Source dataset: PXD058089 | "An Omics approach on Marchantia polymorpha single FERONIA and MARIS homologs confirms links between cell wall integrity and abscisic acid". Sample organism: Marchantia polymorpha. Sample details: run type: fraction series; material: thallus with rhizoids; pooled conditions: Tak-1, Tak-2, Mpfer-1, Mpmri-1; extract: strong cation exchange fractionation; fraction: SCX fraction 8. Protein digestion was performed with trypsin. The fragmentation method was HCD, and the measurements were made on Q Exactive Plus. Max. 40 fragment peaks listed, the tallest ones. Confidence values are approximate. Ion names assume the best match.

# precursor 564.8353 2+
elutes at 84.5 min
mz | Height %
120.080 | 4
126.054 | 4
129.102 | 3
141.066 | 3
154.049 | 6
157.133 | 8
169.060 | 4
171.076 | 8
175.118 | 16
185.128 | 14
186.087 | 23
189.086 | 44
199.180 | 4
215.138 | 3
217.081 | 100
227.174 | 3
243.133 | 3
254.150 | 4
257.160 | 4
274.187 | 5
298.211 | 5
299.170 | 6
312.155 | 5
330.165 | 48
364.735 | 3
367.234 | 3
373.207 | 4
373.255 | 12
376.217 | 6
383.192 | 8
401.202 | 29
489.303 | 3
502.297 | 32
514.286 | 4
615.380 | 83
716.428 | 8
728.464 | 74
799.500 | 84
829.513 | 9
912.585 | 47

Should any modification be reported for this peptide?
Nope.

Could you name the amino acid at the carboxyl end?
It is arginine (R).

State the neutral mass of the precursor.
Multiplying (m/z − 1.00728) by 2 gives a neutral mass of 1127.656 Da.

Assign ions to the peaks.
157.133 -> int LA-CO, 175.118 -> y(1), 185.128 -> int LA, 189.086 -> a(2), 199.180 -> int IL-CO, 215.138 -> int EL-CO, 217.081 -> b(2), 227.174 -> int IL, 243.133 -> int EL, 257.160 -> y(2)-NH3, 274.187 -> y(2), 298.211 -> int LAI, 312.155 -> b(3)-H2O, 330.165 -> b(3), 364.735 -> y(6)++, 373.207 -> a(4), 373.255 -> y(3), 383.192 -> b(4)-H2O, 401.202 -> b(4), 502.297 -> y(4), 514.286 -> b(5), 615.380 -> y(5), 728.464 -> y(6), 799.500 -> y(7), 912.585 -> y(8)

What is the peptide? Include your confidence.
1) SELAILEVVR (99%)

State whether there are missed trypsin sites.
None were missed.

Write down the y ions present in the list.
y1, y2, y3, y4, y5, y6, y7 and y8.

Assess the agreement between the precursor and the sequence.
Theoretical m/z = 564.8348, thus error = +0.9 ppm.